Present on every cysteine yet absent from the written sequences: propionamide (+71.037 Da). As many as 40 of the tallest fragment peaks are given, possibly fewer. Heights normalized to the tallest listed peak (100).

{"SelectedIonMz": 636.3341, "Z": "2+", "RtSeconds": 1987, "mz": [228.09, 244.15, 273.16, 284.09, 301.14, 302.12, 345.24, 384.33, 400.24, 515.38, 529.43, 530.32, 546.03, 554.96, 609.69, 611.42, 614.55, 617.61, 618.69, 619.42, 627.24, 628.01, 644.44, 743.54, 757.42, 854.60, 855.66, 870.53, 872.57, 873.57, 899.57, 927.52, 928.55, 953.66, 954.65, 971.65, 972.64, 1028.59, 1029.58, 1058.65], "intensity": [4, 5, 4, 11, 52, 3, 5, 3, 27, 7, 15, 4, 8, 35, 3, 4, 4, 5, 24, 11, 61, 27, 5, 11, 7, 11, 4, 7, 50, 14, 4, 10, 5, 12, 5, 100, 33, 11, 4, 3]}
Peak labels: y9 at 971.65, prec-H2O++ at 627.24, b2 at 301.14, y8 at 872.57, y10++ at 554.96, y9 isotope at 972.64, b3 at 400.24, b4 at 529.43, y8 isotope at 873.57, y9-H2O at 953.66, y8-H2O at 854.60, b9 at 1028.59, y7 at 743.54, b8 at 927.52, y5 at 515.38, b7 at 870.53, b6 at 757.42, y3 at 345.24, y6 at 644.44, y2 at 244.15, b8 isotope at 928.55, a2 at 273.16, b9 isotope at 1029.58, b4 isotope at 530.32, y8-H2O isotope at 855.66, a8 at 899.57, y4-H2O at 384.33
Rank 1: YHVEVEIGTPK
Estimated probability: 0.99
Mods: none
Formula: C58H90N14O18
Calculated mass: 1270.6558 Da
Precursor mass error: -1.7 ppm
Bond coverage: 9 of 10
Precursor neutral mass: 1270.654 Da

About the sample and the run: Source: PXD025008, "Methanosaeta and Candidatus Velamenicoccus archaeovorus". Experimental condition: run type: fraction series; organism: Methanosaeta and Candidatus Velamenicoccus archaeovorus (enrichment culture); material: cells; medium: methanogenic medium with limonene as carbon source; extract: 10 000 S pellet (10kS cells); fraction: gel slice 04. Protease for the digest: trypsin. Instrument: LTQ Orbitrap Velos (fragmentation by CID). Expect fragment mass errors of up to 0.5 m/z.